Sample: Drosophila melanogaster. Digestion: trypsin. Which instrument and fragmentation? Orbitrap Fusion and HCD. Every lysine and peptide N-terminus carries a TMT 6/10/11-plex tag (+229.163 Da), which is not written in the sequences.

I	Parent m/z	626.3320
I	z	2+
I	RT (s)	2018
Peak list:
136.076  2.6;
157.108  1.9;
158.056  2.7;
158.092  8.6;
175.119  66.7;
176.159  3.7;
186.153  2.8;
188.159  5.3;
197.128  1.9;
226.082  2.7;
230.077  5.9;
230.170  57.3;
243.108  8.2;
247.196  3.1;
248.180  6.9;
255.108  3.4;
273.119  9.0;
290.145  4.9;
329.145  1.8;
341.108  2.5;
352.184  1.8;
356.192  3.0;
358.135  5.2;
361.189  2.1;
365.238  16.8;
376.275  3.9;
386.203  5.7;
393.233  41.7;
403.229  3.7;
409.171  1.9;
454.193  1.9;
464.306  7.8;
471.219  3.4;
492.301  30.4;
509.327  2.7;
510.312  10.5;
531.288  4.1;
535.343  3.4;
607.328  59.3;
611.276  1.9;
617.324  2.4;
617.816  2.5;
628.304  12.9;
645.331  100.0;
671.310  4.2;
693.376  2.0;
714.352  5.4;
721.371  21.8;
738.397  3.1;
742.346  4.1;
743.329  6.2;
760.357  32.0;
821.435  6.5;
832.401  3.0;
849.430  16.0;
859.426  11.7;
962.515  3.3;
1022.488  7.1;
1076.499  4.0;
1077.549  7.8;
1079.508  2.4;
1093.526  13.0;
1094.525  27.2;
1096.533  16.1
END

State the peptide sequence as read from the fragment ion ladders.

The 2+ precursor at m/z 626.3320 corresponds to a neutral mass of 1250.649 Da.

y series, read from the C-terminus, beginning at water plus a proton (19.018):
y1 175.119: +156.101 = R
y2 290.145: +115.026 = D
y3 403.229: +113.084 = L/I
y4 531.288: +128.059 = Q
y5 645.331: +114.043 = N
y6 760.357: +115.026 = D
y7 859.426: +99.069 = V
Spacing between the final y ion and MH+: 392.23 = Y with the terminal +229.16

b series, N-terminal residue first, counted from a proton (1.007):
b1 393.233: +392.226 = Y with the terminal +229.16
b2 492.301: +99.068 = V
b3 607.328: +115.027 = D
b4 721.371: +114.043 = N
b5 849.430: +128.059 = Q
b6 962.515: +113.085 = L/I
b7 1077.549: +115.034 = D
From the last b ion to the whole peptide (MH+, less water): 156.10 = R

The matching sequence is YVDNQLDR, which has a calculated mass of 1250.646 Da. Telling L from I takes more than these masses.

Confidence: 99%
Fragment ions:
  136.076 immonium Y
  157.108 y1-H2O
  158.092 y1-NH3
  175.119 y1
  230.077 internal-DN
  230.170 whole tag
  243.108 internal-NQ
  273.119 y2-NH3
  290.145 y2
  329.145 internal-VDN
  356.192 internal-NQL
  358.135 internal-DNQ
  365.238 a1
  386.203 y3-NH3
  393.233 b1
  403.229 y3
  464.306 a2
  471.219 internal-DNQL
  492.301 b2
  531.288 y4
  607.328 b3
  617.324 p-H2O^2
  617.816 p-NH3^2
  628.304 y5-NH3
  645.331 y5
  693.376 a4
  721.371 b4
  742.346 y6-H2O
  743.329 y6-NH3
  760.357 y6
  821.435 a5
  832.401 b5-NH3
  849.430 b5
  859.426 y7
  962.515 b6
  1077.549 b7